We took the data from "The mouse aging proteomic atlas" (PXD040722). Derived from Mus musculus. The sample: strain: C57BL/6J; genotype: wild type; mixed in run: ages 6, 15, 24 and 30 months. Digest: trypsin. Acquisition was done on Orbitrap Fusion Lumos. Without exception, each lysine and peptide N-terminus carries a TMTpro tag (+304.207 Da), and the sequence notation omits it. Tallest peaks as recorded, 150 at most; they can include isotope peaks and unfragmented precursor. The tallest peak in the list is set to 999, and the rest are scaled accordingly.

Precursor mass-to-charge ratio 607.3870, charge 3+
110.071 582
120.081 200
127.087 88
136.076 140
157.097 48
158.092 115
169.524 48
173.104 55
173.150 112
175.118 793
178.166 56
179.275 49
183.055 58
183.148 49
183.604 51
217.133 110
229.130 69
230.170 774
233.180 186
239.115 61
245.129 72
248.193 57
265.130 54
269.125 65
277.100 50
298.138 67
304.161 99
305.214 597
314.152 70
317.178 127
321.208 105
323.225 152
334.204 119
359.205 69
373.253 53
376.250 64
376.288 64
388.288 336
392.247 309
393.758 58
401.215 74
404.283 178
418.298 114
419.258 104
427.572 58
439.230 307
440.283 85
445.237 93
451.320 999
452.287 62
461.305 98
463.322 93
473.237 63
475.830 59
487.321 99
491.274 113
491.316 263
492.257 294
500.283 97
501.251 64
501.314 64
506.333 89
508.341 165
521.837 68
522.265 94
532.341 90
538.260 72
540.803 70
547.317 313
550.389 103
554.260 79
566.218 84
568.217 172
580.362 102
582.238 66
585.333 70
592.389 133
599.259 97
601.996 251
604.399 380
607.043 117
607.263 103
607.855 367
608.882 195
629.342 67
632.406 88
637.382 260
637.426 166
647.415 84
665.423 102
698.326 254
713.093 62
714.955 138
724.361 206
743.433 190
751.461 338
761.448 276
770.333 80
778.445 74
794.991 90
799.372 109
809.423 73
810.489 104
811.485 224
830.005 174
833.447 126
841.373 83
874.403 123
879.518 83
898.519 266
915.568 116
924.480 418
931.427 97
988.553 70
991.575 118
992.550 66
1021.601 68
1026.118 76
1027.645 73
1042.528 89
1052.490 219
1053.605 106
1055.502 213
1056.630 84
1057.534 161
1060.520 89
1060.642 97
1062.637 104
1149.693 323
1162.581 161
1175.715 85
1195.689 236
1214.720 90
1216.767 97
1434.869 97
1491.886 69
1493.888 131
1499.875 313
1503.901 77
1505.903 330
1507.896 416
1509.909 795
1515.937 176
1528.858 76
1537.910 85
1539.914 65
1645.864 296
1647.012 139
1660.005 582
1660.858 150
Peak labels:
120.081,immonium F
305.214,cleaved tag
392.247,b1
451.320,y1
463.322,a2
491.316,b2
580.362,y2
592.389,b5++
604.399,b3
637.382,y3
665.423,y6++
714.955,y7++
751.461,b4
Match: SVIFKGEK
Match confidence: 99%
Modified residues: only the fixed ones | Elemental formula: C66[13C]21H145N13[15N]6O21 | Mass error: +0.1 ppm | Matched intensity: 16% | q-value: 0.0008 | Species: Mus musculus | Order not fixed by the main ion series: none